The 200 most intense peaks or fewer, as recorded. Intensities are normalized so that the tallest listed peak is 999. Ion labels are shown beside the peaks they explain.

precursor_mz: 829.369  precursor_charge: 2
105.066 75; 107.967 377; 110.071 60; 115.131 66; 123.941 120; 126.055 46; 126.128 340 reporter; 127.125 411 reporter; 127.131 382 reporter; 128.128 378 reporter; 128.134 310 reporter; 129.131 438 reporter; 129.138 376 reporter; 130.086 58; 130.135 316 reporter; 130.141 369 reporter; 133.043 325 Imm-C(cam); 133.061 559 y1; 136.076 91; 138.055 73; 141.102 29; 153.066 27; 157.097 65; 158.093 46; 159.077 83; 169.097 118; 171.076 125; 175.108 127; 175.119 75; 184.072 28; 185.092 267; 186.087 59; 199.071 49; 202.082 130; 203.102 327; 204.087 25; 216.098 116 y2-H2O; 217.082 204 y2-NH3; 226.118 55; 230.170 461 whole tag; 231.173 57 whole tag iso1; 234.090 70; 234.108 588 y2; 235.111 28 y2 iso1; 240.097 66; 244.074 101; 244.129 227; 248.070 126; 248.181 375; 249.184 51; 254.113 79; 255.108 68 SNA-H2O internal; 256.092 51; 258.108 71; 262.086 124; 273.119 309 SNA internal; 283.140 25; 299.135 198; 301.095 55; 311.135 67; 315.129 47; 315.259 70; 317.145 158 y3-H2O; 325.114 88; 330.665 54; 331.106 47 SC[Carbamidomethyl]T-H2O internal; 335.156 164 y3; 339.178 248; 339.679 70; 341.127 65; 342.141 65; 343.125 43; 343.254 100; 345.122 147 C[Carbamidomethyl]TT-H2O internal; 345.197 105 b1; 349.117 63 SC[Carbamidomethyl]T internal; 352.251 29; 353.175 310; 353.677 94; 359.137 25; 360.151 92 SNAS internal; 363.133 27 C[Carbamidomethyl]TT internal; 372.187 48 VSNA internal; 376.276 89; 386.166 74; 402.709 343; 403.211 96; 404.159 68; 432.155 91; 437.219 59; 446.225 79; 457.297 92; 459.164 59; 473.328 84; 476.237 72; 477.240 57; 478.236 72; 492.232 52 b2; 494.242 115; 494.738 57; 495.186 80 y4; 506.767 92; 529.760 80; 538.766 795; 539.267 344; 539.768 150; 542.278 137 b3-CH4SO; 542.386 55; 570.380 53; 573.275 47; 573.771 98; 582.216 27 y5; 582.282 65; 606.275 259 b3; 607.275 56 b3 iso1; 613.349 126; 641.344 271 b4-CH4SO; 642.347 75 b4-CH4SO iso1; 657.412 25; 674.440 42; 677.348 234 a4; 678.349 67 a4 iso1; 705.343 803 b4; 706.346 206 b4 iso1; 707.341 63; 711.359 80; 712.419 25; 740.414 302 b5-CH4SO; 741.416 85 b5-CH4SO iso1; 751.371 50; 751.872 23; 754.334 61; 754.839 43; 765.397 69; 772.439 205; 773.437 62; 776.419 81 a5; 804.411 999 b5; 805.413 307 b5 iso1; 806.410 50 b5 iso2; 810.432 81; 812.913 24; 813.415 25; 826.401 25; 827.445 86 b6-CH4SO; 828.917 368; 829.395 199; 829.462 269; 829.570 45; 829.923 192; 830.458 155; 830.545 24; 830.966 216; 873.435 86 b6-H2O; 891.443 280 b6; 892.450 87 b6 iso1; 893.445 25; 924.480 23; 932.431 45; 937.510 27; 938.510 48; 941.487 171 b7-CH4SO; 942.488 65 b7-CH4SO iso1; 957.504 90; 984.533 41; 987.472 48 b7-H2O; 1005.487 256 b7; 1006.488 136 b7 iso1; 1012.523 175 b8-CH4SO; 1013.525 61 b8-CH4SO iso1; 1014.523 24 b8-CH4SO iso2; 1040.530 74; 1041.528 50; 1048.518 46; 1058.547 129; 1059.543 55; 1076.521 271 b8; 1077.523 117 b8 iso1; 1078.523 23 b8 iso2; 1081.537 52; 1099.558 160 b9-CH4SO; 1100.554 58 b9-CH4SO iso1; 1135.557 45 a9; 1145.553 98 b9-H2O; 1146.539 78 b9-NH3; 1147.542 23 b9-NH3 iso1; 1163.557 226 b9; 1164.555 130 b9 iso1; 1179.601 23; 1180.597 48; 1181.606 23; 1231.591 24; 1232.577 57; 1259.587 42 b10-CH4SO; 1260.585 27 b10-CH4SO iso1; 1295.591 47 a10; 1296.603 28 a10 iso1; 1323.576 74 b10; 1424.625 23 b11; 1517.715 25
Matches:
1. [TMT6plex]-DM[Oxidation]NVVSNASC[Carbamidomethyl]TTN - 99%
Mods: a TMT 6/10/11-plex tag on the N-terminus, oxidation on M2 and carbamidomethylation on C10
Elemental formula: C61[13C]4H109N18[15N]O27S2
Bond coverage: 12 of 12
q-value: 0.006
Source protein: Glyceraldehyde-3-phosphate dehydrogenase (D7RF64)
Protein positions: 140-152
Neutral mass: 1656.723 Da
Specificity: one end was not made by the enzyme
Order not fixed by the main ion series: none

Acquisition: The analysed material came from Eriocheir sinensis. Recorded for this sample: material: androgenic gland. Proteins were proteolysed with trypsin. Spectra from Q Exactive HF, fragmentation method HCD.